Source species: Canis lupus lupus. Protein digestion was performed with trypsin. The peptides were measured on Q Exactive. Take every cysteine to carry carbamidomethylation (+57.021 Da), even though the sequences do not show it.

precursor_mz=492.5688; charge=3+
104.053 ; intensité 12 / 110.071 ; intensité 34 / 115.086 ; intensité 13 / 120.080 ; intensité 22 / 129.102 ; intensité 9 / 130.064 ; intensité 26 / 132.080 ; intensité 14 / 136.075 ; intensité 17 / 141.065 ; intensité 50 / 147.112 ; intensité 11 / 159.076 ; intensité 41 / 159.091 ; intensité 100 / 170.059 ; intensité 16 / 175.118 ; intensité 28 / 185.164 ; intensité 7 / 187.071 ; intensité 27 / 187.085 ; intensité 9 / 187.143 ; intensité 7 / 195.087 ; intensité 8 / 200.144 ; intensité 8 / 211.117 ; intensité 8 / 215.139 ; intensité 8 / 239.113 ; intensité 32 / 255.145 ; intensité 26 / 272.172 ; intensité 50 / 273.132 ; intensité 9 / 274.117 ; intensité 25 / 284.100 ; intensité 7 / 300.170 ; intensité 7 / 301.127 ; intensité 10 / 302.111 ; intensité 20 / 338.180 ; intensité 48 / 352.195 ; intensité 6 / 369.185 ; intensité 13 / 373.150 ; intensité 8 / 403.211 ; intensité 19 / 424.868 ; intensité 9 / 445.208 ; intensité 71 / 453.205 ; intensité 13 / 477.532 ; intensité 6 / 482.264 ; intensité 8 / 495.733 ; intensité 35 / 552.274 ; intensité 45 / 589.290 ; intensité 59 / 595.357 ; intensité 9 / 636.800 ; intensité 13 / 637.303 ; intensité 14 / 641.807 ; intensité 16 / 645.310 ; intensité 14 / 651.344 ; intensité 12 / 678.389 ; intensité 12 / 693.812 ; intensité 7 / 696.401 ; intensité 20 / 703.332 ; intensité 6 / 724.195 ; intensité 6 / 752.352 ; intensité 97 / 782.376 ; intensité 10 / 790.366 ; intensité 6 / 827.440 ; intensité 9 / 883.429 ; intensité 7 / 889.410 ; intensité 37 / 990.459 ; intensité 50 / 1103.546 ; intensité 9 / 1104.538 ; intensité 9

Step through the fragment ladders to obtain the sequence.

At charge 3+, a precursor m/z of 492.5688 gives a neutral mass of 1474.685 Da.

For the y series, read from the C-terminus and start from water plus a proton (19.018):
y1 175.118: +156.100 = R
y2 272.172: +97.054 = P
y3 403.211: +131.039 = M
y4 589.290: +186.079 = W
y5 752.352: +163.062 = Y
y6 889.410: +137.058 = H
y7 990.459: +101.049 = T
y8 1103.546: +113.087 = L/I
Remaining mass between the last y ion and MH+: 372.15 = tentatively W + W

In the b series, reading runs from the N-terminus and begins at a proton (1.007):
b ion 187.071: +186.064 = a gap consistent with W, or A + D, or E + G
b ion 373.150: +186.079 = W

Combined: [gap 186.064]WLTHYWMPR. These steps give only the mass of each gap. Any L could be I.

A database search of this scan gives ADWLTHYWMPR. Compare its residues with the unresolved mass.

AD accounts for the 186.064 gap (calc. 186.064).
Total: 1474.682 Da calculated, 1474.685 Da from the precursor.

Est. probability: 99%
Matched peaks: imm(M) = 104.053, imm(H) = 110.071, imm(Y) = 136.075, a2 = 159.076, imm(W) = 159.091, y1 = 175.118, b2 = 187.071, int(LT-CO) = 187.143, int(TH-CO) = 211.117, int(LT) = 215.139, int(TH) = 239.113, y2-NH3 = 255.145, y2 = 272.172, int(HY-CO) = 273.132, int(DW-CO) = 274.117, int(WL) = 300.170, int(HY) = 301.127, int(DW) = 302.111, int(LTH) = 352.195, b3 = 373.150, y3 = 403.211, y6++ = 445.208, y7++ = 495.733, y8++ = 552.274, y4 = 589.290, y9-NH3++ = 636.800, y9-NH3++ isotope = 637.303, y9++ = 645.310, y5 = 752.352, y6 = 889.410, y7 = 990.459, y8 = 1103.546